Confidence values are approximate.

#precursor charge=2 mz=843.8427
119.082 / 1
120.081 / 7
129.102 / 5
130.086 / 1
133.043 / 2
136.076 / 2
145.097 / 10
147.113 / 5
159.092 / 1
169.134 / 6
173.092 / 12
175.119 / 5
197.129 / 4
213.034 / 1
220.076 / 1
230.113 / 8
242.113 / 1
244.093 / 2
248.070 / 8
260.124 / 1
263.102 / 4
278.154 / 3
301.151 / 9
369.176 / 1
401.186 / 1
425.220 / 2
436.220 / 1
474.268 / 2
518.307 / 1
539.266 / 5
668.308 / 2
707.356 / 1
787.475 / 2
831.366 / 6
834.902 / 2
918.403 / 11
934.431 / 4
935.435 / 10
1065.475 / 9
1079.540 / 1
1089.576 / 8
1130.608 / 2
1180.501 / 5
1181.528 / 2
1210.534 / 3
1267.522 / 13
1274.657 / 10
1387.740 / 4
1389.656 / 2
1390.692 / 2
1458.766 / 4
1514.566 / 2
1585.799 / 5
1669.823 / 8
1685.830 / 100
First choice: TASC(+57.02)SDFSYENFMK
Estimated confidence: almost certain
Not ruled out: none
PTMs: carbamidomethylation on C4; Elemental formula: C72H103N17O26S2; Monoisotopic mass: 1685.6702 Da; Precursor mass error: +0.4 ppm; Explained intensity: 31%; From protein: Thymus-specific serine protease (NEMVEDRAFT_v1g175585, A7SYK4); Position in protein: 334-347; Taxon: Nematostella vectensis
Fragment ions: 1267.522: y10, 173.092: b2, 918.403: y7, 145.097: a2, 1065.475: y8, 120.081: immonium F, 831.366: y6, 539.266: y4, 129.102: y1-H2O, 147.113: y1, 1180.501: y9, 278.154: y2, 425.220: y3, 136.076: immonium Y, 133.043: immonium C(cam), 1514.566: y12, 668.308: y5, 260.124: b3, 130.086: y1-NH3, 242.113: b3-H2O

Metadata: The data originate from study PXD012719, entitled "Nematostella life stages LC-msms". The sample material stems from Nematostella vectensis. The protein sample was treated with trypsin for digestion. The instrument in this experiment was Q Exactive. Fragment m/z values are singly charged equivalents where a charge could be assigned, and as recorded otherwise.